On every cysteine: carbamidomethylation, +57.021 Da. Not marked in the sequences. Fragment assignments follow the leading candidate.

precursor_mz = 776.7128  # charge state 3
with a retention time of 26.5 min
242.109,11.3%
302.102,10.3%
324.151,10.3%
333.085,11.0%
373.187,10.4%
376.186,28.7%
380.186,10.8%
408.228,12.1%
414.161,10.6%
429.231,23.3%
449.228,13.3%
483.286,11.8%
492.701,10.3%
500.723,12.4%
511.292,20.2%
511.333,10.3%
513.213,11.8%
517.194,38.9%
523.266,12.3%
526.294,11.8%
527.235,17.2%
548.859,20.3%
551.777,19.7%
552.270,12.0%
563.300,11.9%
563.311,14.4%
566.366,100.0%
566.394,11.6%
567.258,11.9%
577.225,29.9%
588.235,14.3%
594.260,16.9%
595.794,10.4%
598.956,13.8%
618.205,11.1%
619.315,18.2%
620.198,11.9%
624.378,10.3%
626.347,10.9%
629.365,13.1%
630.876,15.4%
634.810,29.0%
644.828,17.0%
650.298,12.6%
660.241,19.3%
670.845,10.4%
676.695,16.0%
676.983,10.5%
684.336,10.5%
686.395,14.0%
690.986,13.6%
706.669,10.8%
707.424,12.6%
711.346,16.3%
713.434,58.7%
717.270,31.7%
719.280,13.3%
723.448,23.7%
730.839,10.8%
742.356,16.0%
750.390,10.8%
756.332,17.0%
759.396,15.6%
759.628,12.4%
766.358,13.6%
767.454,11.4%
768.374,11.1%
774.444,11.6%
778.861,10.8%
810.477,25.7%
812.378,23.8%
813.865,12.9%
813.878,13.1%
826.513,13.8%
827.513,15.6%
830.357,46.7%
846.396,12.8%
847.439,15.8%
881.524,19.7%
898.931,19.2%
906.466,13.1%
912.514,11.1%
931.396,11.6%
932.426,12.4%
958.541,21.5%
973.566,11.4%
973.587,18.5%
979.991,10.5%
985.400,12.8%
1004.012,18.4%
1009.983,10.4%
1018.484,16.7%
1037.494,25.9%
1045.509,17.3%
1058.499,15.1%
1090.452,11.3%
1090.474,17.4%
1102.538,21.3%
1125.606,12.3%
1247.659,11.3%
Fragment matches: 511.292: y4 | 624.378: y5 +L | 723.448: y6 +V | 810.477: y7 +S | 881.524: y8 +A | 906.466: y16^2 | 979.991: y17^2 +M(ox) | 1037.494: y18^2 +D | 517.194: b4 | 588.235: b5 +A | 717.270: b6 +E | 830.357: b7 +L | 931.396: b8 +T | 766.358: b7-CH4SO
Best candidate: (+26)-VEDM(ox)AELTCLNEASVLHNLK
Confidence in the match: high
Monoisotopic mass: 2327.1137 Da
Mass error: +1.2 ppm
Matched intensity: 18%
Cleavages seen: 12 of 19
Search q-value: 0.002
Observed mass: 2327.117 Da
Order not shown by the fragments: V1-E2, C9-E12, H17-K20

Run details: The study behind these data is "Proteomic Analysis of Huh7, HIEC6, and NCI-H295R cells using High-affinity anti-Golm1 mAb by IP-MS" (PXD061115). The sample was sourced from Homo sapiens. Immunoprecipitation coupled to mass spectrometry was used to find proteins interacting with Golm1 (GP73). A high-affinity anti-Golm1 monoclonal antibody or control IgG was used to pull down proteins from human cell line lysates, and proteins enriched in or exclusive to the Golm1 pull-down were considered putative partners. Conditions of this sample: strain: NCI-H295R; treatment: control IgG pull-down; extract: immunoprecipitation. Proteins were digested with trypsin. These spectra were measured on Bruker Daltonics timsTOF series.